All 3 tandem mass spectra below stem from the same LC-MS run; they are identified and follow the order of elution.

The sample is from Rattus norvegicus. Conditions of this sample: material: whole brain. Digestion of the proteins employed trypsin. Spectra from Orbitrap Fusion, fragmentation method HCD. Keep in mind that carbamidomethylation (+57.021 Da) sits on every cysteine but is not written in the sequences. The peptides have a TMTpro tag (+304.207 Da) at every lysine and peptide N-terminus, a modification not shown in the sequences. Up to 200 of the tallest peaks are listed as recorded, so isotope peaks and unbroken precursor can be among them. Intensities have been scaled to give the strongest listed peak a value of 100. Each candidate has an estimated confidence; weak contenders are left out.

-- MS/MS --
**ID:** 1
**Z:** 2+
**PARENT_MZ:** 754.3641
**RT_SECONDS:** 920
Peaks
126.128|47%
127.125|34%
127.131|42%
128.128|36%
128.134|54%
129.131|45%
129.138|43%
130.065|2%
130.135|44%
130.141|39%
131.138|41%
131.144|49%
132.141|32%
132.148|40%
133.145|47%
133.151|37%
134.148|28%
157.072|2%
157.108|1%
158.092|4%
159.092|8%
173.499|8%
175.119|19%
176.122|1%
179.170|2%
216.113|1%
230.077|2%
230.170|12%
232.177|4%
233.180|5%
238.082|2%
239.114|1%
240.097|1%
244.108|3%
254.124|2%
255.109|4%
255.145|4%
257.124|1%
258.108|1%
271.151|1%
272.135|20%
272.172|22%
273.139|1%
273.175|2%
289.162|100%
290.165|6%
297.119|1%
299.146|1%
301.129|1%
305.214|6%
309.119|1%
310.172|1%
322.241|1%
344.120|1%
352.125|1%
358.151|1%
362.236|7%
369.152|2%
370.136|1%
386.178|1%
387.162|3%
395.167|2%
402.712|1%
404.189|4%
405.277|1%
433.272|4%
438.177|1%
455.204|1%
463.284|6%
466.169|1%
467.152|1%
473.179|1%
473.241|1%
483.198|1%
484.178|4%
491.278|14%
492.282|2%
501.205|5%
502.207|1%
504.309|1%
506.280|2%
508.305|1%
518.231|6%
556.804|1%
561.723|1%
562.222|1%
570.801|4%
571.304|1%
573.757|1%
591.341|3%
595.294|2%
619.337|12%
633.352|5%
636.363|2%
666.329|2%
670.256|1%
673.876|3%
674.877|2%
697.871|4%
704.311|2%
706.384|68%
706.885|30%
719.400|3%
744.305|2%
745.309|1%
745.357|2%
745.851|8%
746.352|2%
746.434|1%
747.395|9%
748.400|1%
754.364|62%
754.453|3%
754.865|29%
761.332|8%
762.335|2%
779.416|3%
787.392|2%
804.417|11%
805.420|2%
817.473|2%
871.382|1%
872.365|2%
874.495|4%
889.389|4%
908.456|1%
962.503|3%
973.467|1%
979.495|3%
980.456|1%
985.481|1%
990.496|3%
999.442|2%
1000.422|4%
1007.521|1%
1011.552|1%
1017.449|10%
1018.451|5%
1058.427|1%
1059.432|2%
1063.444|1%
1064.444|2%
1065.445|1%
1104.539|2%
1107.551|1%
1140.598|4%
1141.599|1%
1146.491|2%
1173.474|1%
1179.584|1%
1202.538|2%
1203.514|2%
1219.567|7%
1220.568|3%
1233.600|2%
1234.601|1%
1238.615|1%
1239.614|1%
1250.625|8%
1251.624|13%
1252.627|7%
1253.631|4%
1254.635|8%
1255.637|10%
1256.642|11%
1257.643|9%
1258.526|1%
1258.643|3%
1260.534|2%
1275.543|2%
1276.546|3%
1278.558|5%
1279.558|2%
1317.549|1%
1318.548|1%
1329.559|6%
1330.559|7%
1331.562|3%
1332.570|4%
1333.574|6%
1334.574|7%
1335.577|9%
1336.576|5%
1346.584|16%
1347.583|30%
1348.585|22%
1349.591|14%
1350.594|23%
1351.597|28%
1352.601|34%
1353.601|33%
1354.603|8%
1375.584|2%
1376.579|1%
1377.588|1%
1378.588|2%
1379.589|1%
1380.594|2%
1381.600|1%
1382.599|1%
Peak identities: 126.13 [reporter], 127.13 [reporter], 127.13 [reporter], 128.13 [reporter], 128.13 [reporter], 129.13 [reporter], 129.14 [reporter], 130.14 [reporter], 130.14 [reporter], 131.14 [reporter], 131.14 [reporter], 132.14 [reporter], 132.15 [reporter], 133.15 [reporter], 133.15 [reporter], 134.15 [reporter], 157.11 [y1-H2O], 158.09 [y1-NH3], 159.09 [imm W], 175.12 [y1], 176.12 [y1 isotope], 271.15 [y2-H2O], 272.14 [y2-NH3], 273.14 [y2-NH3 isotope], 289.16 [y2], 290.17 [y2 isotope], 305.21 [intact tag], 344.12 [NDN internal], 358.15 [GWN internal], 362.24 [b1], 386.18 [y3-H2O], 387.16 [y3-NH3], 404.19 [y3], 463.28 [a2], 473.18 [GWND internal], 491.28 [b2], 492.28 [b2 isotope], 501.21 [y4-NH3], 502.21 [y4-NH3 isotope], 518.23 [y4], 591.34 [a3], 619.34 [b3], 704.31 [y5], 719.40 [a4], 744.31 [y6-NH3], 745.31 [y6-NH3 isotope], 745.36 [precursor-H2O++], 745.85 [precursor-NH3++], 746.35 [precursor-NH3++ isotope], 747.40 [b4], 748.40 [b4 isotope], 754.36 [precursor++], 754.87 [precursor++ isotope], 761.33 [y6], 762.34 [y6 isotope], 787.39 [b5-NH3], 804.42 [b5], 805.42 [b5 isotope], 871.38 [y7-H2O], 872.37 [y7-NH3], 889.39 [y7], 962.50 [a6], 973.47 [b6-NH3], 990.50 [b6], 999.44 [y8-H2O], 1000.42 [y8-NH3], 1017.45 [y8], 1018.45 [y8 isotope], 1104.54 [b7], 1146.49 [y9], 1202.54 [b8-NH3], 1219.57 [b8], 1220.57 [b8 isotope]
Likeliest peptide: GEQQGWNDNR (99%)
Modifications: only the fixed ones; Precursor error: +0.0 ppm; Backbone bonds with an ion: 9 of 9; From protein: Intracellular hyaluronan-binding protein 4 (Habp4, A1L1K8); Measured neutral mass: 1506.714 Da

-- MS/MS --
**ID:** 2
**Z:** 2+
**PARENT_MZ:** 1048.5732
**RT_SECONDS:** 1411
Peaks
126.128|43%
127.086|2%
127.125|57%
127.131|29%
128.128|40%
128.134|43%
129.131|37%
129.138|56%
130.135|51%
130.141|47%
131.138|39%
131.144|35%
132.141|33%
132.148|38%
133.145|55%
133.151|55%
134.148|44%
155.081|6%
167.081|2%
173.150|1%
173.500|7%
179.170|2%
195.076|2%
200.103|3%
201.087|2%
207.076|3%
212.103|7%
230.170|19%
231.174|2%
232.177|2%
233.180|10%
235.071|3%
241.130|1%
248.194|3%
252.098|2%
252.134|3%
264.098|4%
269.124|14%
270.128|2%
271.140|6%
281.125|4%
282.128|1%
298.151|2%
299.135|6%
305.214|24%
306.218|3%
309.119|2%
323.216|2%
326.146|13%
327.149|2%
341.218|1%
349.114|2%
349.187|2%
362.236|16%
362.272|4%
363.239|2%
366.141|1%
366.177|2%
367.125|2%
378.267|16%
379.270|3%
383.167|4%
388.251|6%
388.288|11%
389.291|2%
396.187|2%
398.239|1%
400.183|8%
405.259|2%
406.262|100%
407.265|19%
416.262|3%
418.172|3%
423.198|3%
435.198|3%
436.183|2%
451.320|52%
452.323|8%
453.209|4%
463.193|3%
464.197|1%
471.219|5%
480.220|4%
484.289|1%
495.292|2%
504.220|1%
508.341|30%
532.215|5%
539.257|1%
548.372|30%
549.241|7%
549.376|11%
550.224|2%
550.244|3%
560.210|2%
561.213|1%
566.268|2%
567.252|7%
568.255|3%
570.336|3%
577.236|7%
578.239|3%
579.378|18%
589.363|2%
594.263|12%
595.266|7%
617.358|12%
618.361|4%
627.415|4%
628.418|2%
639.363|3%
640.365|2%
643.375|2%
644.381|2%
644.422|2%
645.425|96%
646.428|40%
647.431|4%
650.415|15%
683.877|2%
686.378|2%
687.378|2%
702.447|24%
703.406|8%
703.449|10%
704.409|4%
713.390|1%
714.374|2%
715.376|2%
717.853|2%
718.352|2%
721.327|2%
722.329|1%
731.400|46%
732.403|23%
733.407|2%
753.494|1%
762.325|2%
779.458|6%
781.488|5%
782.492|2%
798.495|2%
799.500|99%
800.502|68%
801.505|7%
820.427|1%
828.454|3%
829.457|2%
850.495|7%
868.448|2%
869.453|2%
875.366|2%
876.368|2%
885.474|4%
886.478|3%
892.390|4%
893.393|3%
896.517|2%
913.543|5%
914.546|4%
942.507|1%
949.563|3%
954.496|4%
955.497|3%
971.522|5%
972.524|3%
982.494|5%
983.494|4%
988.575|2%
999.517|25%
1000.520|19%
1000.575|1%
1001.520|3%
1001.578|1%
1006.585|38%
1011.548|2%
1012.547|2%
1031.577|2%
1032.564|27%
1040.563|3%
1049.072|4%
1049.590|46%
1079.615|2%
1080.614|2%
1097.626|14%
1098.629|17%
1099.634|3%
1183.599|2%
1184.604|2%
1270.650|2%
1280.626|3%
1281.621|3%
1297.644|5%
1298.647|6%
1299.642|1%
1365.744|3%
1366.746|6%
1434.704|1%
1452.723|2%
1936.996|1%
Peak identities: 126.13 [reporter], 127.09 [PG-CO internal], 127.13 [reporter], 127.13 [reporter], 128.13 [reporter], 128.13 [reporter], 129.13 [reporter], 129.14 [reporter], 130.14 [reporter], 130.14 [reporter], 131.14 [reporter], 131.14 [reporter], 132.14 [reporter], 132.15 [reporter], 133.15 [reporter], 133.15 [reporter], 134.15 [reporter], 155.08 [PG internal], 212.10 [PN internal], 252.13 [PGP internal], 269.12 [NPG internal], 270.13 [NPG internal isotope], 281.13 [NPS-H2O internal], 282.13 [NPS-H2O internal isotope], 299.14 [NPS internal], 305.21 [intact tag], 306.22 [intact tag isotope], 326.15 [PNN internal], 327.15 [PNN internal isotope], 349.19 [PGPP internal], 366.18 [PGNP internal], 378.27 [a1], 379.27 [a1 isotope], 383.17 [NNPG internal], 396.19 [PSNP internal], 406.26 [b1], 407.27 [b1 isotope], 423.20 [PNNP internal], 451.32 [y1], 452.32 [y1 isotope], 453.21 [PGNPS internal], 480.22 [PNNPG internal], 548.37 [y2], 549.38 [y2 isotope], 567.25 [PGNPSN internal], 568.26 [PGNPSN internal isotope], 589.36 [a3], 594.26 [PNNPGN internal], 595.27 [PNNPGN internal isotope], 617.36 [b3], 618.36 [b3 isotope], 627.42 [y3-H2O], 628.42 [y3-H2O isotope], 645.43 [y3], 646.43 [y3 isotope], 647.43 [y3 2nd isotope], 702.45 [y4], 703.41 [a4], 703.45 [y4 isotope], 704.41 [a4 isotope], 713.39 [b4-H2O], 714.37 [b4-NH3], 715.38 [b4-NH3 isotope], 731.40 [b4], 732.40 [b4 isotope], 733.41 [b4 2nd isotope], 799.50 [y5], 800.50 [y5 isotope], 801.51 [y5 2nd isotope], 828.45 [b5], 829.46 [b5 isotope], 868.45 [b6-NH3], 869.45 [b6-NH3 isotope], 885.47 [b6], 886.48 [b6 isotope], 896.52 [y6-NH3], 913.54 [y6], 914.55 [y6 isotope], 971.52 [a7], 972.52 [a7 isotope], 982.49 [b7-NH3], 983.49 [b7-NH3 isotope], 999.52 [b7], 1000.52 [b7 isotope], 1000.58 [y7], 1001.52 [b7 2nd isotope], 1001.58 [y7 isotope], 1079.62 [y8-H2O], 1097.63 [y8], 1098.63 [y8 isotope], 1099.63 [y8 2nd isotope], 1183.60 [b9], 1184.60 [b9 isotope], 1280.63 [b10-NH3], 1281.62 [b10-NH3 isotope], 1297.64 [b10], 1298.65 [b10 isotope], 1299.64 [b10 2nd isotope], 1365.74 [y11], 1434.70 [b12-NH3]
Likeliest peptide: TPNNPGNPSNPGPPK (99%)
Modifications: only the fixed ones; Precursor error: +0.5 ppm; Backbone bonds with an ion: 13 of 14; From protein: Voltage-dependent P/Q-type calcium channel subunit alpha-1A (Cacna1a, P54282); Measured neutral mass: 2095.132 Da

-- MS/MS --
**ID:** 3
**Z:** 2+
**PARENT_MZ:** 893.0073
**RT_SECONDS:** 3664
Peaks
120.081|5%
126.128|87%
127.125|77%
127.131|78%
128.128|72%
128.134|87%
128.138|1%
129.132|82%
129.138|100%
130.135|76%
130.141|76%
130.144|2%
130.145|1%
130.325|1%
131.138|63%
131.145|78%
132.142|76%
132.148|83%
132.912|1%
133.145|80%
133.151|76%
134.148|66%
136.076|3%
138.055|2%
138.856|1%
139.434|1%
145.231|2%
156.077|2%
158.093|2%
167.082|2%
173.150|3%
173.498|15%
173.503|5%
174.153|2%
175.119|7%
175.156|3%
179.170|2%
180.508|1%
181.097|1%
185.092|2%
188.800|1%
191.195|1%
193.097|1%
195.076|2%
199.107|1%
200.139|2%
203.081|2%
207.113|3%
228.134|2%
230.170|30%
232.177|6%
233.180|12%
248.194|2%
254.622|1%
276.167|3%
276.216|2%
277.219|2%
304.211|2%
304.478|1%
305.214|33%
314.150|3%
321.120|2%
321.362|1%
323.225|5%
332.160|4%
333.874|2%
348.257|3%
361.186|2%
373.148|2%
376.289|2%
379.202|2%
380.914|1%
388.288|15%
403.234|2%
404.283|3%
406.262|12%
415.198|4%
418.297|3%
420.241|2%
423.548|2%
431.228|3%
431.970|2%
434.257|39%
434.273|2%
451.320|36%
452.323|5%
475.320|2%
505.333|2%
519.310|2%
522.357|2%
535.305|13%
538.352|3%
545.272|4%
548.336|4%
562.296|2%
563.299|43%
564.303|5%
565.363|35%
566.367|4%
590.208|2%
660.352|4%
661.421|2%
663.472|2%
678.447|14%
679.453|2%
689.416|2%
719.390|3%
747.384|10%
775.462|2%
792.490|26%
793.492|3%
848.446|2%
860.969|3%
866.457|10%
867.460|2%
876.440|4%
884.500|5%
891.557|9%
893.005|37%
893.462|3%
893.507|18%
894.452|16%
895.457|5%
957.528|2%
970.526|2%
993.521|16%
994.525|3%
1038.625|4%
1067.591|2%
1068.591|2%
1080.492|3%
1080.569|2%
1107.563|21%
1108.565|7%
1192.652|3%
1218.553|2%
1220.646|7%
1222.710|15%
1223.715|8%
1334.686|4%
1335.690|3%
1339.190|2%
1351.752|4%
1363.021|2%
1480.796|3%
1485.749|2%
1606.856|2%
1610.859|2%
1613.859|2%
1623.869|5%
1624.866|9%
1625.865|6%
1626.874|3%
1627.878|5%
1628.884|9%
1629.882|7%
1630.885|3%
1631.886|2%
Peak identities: 120.08 [imm F], 126.13 [reporter], 127.13 [reporter], 127.13 [reporter], 128.13 [reporter], 128.13 [reporter], 128.14 [reporter], 129.13 [reporter], 129.14 [reporter], 130.14 [reporter], 130.14 [reporter], 130.14 [reporter], 130.15 [reporter], 131.14 [reporter], 131.15 [reporter], 132.14 [reporter], 132.15 [reporter], 133.15 [reporter], 133.15 [reporter], 134.15 [reporter], 167.08 [PS-H2O internal], 185.09 [PS internal], 200.14 [NI-CO internal], 228.13 [NI internal], 305.21 [intact tag], 314.15 [PSF-H2O internal], 332.16 [PSF internal], 361.19 [FVN internal], 406.26 [a1], 431.23 [PSFV internal], 434.26 [b1], 451.32 [y1], 452.32 [y1 isotope], 535.31 [a2], 545.27 [PSFVN internal], 548.34 [y2-NH3], 563.30 [b2], 564.30 [b2 isotope], 565.36 [y2], 566.37 [y2 isotope], 660.35 [b3], 661.42 [y3-NH3], 678.45 [y3], 679.45 [y3 isotope], 719.39 [a4], 747.38 [b4], 775.46 [y4-NH3], 792.49 [y4], 793.49 [y4 isotope], 876.44 [b5-H2O], 884.50 [precursor-NH3++], 893.01 [precursor++], 893.51 [precursor++ isotope], 993.52 [b6], 994.53 [b6 isotope], 1038.63 [y6], 1107.56 [b7], 1108.57 [b7 isotope], 1192.65 [a8], 1220.65 [b8], 1222.71 [y8], 1223.72 [y8 isotope], 1334.69 [b9], 1335.69 [b9 isotope], 1351.75 [y9]
Likeliest peptide: EEPSFVNINK (99%)
Modifications: only the fixed ones; Precursor error: +2.0 ppm; Backbone bonds with an ion: 8 of 9; From protein: Erythrocyte membrane protein band 4.1 like 4B (Epb41l4b, A0A0G2K3H4); Measured neutral mass: 1784.000 Da